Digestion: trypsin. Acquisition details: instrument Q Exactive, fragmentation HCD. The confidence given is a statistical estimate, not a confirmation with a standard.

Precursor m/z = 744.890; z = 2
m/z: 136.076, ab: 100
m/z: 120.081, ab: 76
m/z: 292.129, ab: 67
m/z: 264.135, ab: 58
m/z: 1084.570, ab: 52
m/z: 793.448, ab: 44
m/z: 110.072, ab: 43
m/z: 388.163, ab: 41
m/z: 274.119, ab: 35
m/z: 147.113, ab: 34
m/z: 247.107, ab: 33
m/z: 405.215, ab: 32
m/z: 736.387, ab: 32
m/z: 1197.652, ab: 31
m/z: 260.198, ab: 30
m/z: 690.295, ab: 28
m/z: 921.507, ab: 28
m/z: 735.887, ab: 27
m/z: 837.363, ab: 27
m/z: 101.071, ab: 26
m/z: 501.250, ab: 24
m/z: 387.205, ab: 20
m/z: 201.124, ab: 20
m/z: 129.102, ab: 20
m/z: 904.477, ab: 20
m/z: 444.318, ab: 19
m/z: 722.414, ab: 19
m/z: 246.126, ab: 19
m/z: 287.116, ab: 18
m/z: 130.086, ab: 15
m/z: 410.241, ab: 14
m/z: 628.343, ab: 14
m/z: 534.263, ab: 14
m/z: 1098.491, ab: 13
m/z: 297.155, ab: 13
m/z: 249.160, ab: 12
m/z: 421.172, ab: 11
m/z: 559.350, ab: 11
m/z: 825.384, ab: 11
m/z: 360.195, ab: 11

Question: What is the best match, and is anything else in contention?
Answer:
#1 QYIYQAYDAILK, 0.99

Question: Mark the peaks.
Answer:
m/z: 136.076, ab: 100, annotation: immonium Y
m/z: 120.081, ab: 76, annotation: unassigned
m/z: 292.129, ab: 67, annotation: b2
m/z: 264.135, ab: 58, annotation: a2
m/z: 1084.570, ab: 52, annotation: y9
m/z: 793.448, ab: 44, annotation: y7
m/z: 110.072, ab: 43, annotation: unassigned
m/z: 388.163, ab: 41, annotation: unassigned
m/z: 274.119, ab: 35, annotation: b2-H2O
m/z: 147.113, ab: 34, annotation: y1
m/z: 247.107, ab: 33, annotation: unassigned
m/z: 405.215, ab: 32, annotation: b3
m/z: 736.387, ab: 32, annotation: precursor-NH3++
m/z: 1197.652, ab: 31, annotation: y10
m/z: 260.198, ab: 30, annotation: y2
m/z: 690.295, ab: 28, annotation: unassigned
m/z: 921.507, ab: 28, annotation: y8
m/z: 735.887, ab: 27, annotation: precursor-H2O++
m/z: 837.363, ab: 27, annotation: unassigned
m/z: 101.071, ab: 26, annotation: a1
m/z: 501.250, ab: 24, annotation: unassigned
m/z: 387.205, ab: 20, annotation: b3-H2O
m/z: 201.124, ab: 20, annotation: unassigned
m/z: 129.102, ab: 20, annotation: y1-H2O
m/z: 904.477, ab: 20, annotation: y8-NH3
m/z: 444.318, ab: 19, annotation: y4
m/z: 722.414, ab: 19, annotation: y6
m/z: 246.126, ab: 19, annotation: unassigned
m/z: 287.116, ab: 18, annotation: unassigned
m/z: 130.086, ab: 15, annotation: y1-NH3
m/z: 410.241, ab: 14, annotation: unassigned
m/z: 628.343, ab: 14, annotation: unassigned
m/z: 534.263, ab: 14, annotation: unassigned
m/z: 1098.491, ab: 13, annotation: b9-H2O
m/z: 297.155, ab: 13, annotation: unassigned
m/z: 249.160, ab: 12, annotation: unassigned
m/z: 421.172, ab: 11, annotation: int. AYDA
m/z: 559.350, ab: 11, annotation: y5
m/z: 825.384, ab: 11, annotation: unassigned
m/z: 360.195, ab: 11, annotation: unassigned

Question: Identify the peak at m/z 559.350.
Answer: mz=559.350; ion=y5; description=the last 5 residues (DAILK), charge 1+

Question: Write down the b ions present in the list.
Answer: b2 and b3.

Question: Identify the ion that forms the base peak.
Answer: That's immonium Y at m/z 136.076, in other words the immonium ion of tyrosine.

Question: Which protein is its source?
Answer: AP complex subunit beta (AP2B1, A0A8V1ALB1, Gallus gallus), residues 925 to 936.